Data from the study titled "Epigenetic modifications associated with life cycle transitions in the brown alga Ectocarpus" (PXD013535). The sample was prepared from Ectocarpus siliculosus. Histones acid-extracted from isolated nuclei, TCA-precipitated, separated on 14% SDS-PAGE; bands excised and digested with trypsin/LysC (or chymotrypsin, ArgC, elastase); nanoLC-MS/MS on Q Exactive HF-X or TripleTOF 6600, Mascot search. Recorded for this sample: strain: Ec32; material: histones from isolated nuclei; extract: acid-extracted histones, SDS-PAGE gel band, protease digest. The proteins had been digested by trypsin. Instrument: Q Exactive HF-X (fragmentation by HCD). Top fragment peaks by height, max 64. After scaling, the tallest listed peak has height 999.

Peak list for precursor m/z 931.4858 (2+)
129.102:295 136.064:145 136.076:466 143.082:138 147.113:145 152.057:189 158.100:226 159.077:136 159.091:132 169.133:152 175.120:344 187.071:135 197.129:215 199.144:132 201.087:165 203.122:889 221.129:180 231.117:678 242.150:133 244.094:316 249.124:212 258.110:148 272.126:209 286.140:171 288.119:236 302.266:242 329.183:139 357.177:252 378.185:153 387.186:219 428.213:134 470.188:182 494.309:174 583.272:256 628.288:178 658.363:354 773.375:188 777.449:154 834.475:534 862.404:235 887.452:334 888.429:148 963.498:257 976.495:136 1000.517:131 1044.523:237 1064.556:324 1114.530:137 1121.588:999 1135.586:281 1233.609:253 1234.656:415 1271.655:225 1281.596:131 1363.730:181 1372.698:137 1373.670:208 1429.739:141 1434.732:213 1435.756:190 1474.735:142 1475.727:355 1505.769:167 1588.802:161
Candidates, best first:
  AN(deam)GLAAEIPEDLYMLIK (0.98)
PTMs: deamidation on N2
Calculated mass: 1860.9543 Da
Mass error: +1.5 ppm
Share of listed intensity explained: 32%
Bond coverage: 8 of 16
Precursor neutral mass: 1860.957 Da
Order not fixed by the main ion series: A1-N2, P9-I16
Fragment assignments: y1-H2O = 129.102; immonium Y = 136.076; y1 = 147.113; a2 = 159.077; b2 = 187.071; internal GLA = 242.150; b3 = 244.094; internal AAE = 272.126; internal N(deam)GL = 286.140; a4 = 329.183; b4 = 357.177; b5 = 428.213; b7 = 628.288; y16-NH3++ = 887.452; y9 = 1121.588; y10 = 1234.656; y11 = 1363.730; y12 = 1434.732; y13 = 1505.769